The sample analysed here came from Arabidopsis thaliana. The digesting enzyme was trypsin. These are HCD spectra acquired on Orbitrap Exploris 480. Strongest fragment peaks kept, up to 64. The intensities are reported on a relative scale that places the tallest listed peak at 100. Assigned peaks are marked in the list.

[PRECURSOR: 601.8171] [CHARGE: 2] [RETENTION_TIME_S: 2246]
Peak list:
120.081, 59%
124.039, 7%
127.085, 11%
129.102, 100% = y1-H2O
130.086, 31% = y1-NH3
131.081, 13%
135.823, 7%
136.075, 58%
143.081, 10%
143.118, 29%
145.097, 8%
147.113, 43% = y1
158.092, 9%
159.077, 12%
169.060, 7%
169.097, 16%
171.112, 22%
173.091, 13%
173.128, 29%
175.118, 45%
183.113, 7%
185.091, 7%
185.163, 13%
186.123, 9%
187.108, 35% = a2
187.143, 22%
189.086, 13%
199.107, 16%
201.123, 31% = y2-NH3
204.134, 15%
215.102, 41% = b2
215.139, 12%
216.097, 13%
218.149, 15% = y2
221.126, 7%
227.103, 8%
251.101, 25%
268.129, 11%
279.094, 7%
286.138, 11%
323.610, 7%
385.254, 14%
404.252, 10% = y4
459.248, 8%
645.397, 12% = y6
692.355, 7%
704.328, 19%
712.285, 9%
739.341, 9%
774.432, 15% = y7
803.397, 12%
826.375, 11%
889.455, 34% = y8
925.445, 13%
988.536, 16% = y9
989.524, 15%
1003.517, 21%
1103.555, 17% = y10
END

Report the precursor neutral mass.
Take the m/z, subtract 1.00728, multiply what remains by 2, and you get 1201.620 Da.

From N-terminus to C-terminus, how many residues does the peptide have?
Number of residues: 11.

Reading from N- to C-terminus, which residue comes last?
Lysine, K.

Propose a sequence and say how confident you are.
VDVDELQSVAK (99%)

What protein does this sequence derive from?
Thioredoxin H4 (TRX4, Q39239), residues 66 to 76; number of other genes with the same peptide: 1.